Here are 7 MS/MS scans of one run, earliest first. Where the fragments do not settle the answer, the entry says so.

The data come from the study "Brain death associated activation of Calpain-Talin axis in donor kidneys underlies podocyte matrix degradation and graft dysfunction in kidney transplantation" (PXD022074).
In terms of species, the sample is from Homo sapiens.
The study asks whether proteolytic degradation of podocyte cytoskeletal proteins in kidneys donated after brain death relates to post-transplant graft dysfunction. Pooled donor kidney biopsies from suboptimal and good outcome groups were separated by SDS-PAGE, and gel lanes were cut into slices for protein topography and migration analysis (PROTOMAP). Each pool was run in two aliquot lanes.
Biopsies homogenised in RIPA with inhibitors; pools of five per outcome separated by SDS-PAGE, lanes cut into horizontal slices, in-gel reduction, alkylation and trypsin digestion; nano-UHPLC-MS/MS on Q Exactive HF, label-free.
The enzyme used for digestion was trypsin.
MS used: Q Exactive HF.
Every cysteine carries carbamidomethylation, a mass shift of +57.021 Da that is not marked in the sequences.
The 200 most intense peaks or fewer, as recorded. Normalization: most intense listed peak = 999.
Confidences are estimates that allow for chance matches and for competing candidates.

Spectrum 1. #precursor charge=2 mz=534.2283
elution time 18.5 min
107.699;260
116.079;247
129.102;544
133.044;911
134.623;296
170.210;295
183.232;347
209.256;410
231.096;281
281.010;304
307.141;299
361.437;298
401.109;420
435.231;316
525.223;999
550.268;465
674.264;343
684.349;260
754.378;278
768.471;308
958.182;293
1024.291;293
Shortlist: {"EECVDKCK": 0.90}
Matched intensity: 50% | Stretches of unproven order: E1-V4, C7-K8
Interpreted peaks: prec-H2O^2 = 525.223; immonium C(cam) = 133.044; y1-H2O = 129.102; y4 = 550.268; b3-H2O = 401.109; y3 = 435.231; y2 = 307.141; a2 = 231.096

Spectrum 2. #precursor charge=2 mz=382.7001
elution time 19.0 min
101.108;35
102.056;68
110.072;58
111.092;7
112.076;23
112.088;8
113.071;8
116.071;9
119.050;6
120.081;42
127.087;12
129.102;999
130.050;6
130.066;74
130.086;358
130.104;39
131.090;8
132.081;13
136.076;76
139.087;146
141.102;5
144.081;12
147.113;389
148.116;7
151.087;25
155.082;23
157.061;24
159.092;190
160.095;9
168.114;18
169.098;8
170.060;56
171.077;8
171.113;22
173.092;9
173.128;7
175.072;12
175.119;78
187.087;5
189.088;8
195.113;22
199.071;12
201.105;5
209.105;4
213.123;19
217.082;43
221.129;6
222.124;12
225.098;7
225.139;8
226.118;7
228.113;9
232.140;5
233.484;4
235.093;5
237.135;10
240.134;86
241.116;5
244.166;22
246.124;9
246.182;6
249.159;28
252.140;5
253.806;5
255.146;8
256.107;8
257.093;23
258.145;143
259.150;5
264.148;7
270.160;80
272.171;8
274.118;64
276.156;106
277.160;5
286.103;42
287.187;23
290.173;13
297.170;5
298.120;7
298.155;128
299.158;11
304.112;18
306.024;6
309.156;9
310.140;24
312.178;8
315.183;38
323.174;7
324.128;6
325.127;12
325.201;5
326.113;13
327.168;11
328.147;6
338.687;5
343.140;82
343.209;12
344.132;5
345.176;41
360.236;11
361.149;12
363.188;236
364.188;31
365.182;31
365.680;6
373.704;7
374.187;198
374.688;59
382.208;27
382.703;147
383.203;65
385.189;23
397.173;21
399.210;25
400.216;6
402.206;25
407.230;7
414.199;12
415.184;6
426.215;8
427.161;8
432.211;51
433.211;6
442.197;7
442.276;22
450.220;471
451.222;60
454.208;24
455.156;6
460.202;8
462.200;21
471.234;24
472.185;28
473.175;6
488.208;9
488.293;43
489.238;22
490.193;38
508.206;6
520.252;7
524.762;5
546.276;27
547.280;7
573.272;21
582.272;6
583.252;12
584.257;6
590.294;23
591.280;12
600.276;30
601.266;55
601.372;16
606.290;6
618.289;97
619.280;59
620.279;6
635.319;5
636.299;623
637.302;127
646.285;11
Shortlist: {"ASRSSEK": 0.90}
Matched intensity: 53% | Stretches of unproven order: A1-R3
Interpreted peaks: y1-H2O = 129.102; y4 = 450.220; y1 = 147.113; y1-NH3 = 130.086; y3 = 363.188; prec-NH3^2 = 374.187; y2-H2O = 258.145; b3-NH3 = 298.155; y2 = 276.156; b6 = 618.289; immonium E = 102.056; y4 13C = 451.222; prec-NH3^2 13C = 374.688; b6-NH3 = 601.266; y4-H2O = 432.211; internal-SSE-H2O = 286.103; y3-H2O = 345.176; b3 = 315.183; immonium K = 101.108; y3 13C = 364.188; b6-H2O = 600.276; b4 = 402.206; b5-H2O = 471.234; b4-NH3 = 385.189; a3 = 287.187; b5 = 489.238; internal-SSE = 304.112; b3-NH3 13C = 299.158; y1-NH3 13C = 131.090; immonium R-NH3 = 112.088; y1 13C = 148.116; y4-H2O 13C = 433.211; y2 13C = 277.160; b3-H2O = 297.170; y2-H2O 13C = 259.150

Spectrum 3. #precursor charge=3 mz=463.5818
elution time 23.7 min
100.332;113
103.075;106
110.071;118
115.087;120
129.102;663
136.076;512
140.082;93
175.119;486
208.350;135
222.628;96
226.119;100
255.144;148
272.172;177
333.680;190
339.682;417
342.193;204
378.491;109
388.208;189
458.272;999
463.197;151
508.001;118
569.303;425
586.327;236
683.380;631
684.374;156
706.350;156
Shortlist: {"GKKDNYPQSVPR": 0.90}
Matched intensity: 62% | Stretches of unproven order: G1-Y6, S9-V10
Interpreted peaks: y4 = 458.272; y6 = 683.380; immonium Y = 136.076; y1 = 175.119; y5-NH3 = 569.303; y5 = 586.327; y6^2 = 342.193; y6-NH3^2 = 333.680; y2 = 272.172; b6 = 706.350; y2-NH3 = 255.144; internal-PQ = 226.119

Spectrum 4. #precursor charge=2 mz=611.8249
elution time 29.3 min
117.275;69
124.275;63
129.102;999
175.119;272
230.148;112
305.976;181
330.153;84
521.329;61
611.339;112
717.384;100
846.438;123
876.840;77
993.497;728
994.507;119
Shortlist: {"TKFETEQALR": 0.90}
Matched intensity: 47% | Stretches of unproven order: T1-K2, T5-L9
Interpreted peaks: y8 = 993.497; y1 = 175.119; y7 = 846.438; y8 13C = 994.507; b2 = 230.148; y6 = 717.384

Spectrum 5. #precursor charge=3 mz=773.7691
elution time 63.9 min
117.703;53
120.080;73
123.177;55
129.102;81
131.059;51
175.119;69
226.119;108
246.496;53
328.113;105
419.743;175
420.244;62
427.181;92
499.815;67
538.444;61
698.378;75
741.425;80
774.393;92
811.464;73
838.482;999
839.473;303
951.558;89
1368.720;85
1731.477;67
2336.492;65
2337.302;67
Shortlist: {"ESEVLIGNLGDKLIPPQDILR": 0.60, "something else": 0.40}
Interpreted peaks: y7 = 838.482; y7^2 = 419.743; internal-PQ = 226.119; b3-H2O = 328.113; b4-H2O = 427.181; y8 = 951.558; b13 = 1368.720; y6 = 741.425; y1 = 175.119; y7^2 13C = 420.244

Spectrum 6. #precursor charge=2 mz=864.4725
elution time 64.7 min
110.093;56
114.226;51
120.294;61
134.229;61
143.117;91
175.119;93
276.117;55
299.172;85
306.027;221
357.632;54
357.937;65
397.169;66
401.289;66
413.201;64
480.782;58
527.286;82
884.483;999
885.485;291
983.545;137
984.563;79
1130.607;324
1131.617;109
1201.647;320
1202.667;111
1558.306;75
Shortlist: {"GIENLAFVPSSPDILR": 0.90}
Matched intensity: 74% | Stretches of unproven order: G1-L5, P9-D13
Interpreted peaks: y8 = 884.483; y10 = 1130.607; y11 = 1201.647; y8 13C = 885.485; y9 = 983.545; y10 13C = 1131.617; y1 = 175.119; a2 = 143.117; internal-NLA = 299.172; b5 = 527.286; y3 = 401.289; b4-NH3 = 397.169; internal-SPDI = 413.201

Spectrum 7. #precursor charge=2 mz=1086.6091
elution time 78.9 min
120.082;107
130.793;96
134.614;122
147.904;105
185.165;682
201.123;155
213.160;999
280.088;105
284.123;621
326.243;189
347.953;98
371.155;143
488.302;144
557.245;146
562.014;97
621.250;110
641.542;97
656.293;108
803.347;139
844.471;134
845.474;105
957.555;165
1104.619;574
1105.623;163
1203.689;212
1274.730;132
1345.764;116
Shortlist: {"LVLSPADMAAVFINLEDLIK": 0.90}
Matched intensity: 79% | Stretches of unproven order: L1-V2, S4-M8, N14-E16, D17-K20
Interpreted peaks: b2 = 213.160; a2 = 185.165; internal-PAD = 284.123; y9 = 1104.619; y10 = 1203.689; b3 = 326.243; y8 = 957.555; y9 13C = 1105.623; internal-LS = 201.123; y4 = 488.302; internal-SPAD = 371.155; y7 = 844.471; y11 = 1274.730; y12 = 1345.764; immonium F = 120.082; y7 13C = 845.474